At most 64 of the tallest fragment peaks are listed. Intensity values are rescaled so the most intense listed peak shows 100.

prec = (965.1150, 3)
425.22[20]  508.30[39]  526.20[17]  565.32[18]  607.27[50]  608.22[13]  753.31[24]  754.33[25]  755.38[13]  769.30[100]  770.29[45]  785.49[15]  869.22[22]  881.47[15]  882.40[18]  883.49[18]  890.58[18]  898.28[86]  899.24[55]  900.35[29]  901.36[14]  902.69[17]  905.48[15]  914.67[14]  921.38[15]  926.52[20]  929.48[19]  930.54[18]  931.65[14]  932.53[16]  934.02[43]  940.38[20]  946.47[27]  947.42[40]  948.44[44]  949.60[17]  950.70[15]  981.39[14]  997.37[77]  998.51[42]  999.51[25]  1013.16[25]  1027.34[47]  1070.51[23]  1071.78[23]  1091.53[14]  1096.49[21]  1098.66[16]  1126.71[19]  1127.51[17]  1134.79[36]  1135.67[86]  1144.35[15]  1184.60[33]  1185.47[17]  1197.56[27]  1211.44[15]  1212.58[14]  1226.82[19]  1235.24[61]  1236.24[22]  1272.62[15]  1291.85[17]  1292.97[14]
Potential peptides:
1. [Delta:H(2)C(2)]-EGVITVEEGSGLENELDVVEGM[Oxidation]QFDR (prob. 90%)
Modifications: an acetaldehyde adduct on the N-terminus and oxidation on M22 | Calculated monoisotopic mass: 2892.3335 Da | Precursor mass error: -3.6 ppm | Bond coverage: 18 of 25 | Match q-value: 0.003 | Observed mass: 2892.323 Da | Order taken from the database: E1-V3, E13-E15, Q23-R26
Annotation: y6 (769.30), y7 (898.28), y8 (997.37), y22++ (1235.24), y7 isotope (899.24), b6-H2O (607.27), b10 (1027.34), y6 isotope (770.29), y16++ (934.02), y20++ (1134.79), y21++ (1184.60), b12 (1197.56), b7 (754.33), y19++ (1070.51), y9 (1096.49), b4 (425.22), b9 (940.38), y4 (565.32), b8 (883.49), b17-H2O++ (890.58), y23++ (1291.85), b5 (526.20), y10 (1211.44), b15++ (785.49), y15++ (905.48), b21++ (1091.53), y10 isotope (1212.58), b6-H2O isotope (608.22), b7 isotope (755.38)

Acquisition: Proteolysis was carried out with trypsin. The peptides were measured on LTQ Orbitrap Velos. The fragment scans are low resolution (about ±0.5 m/z).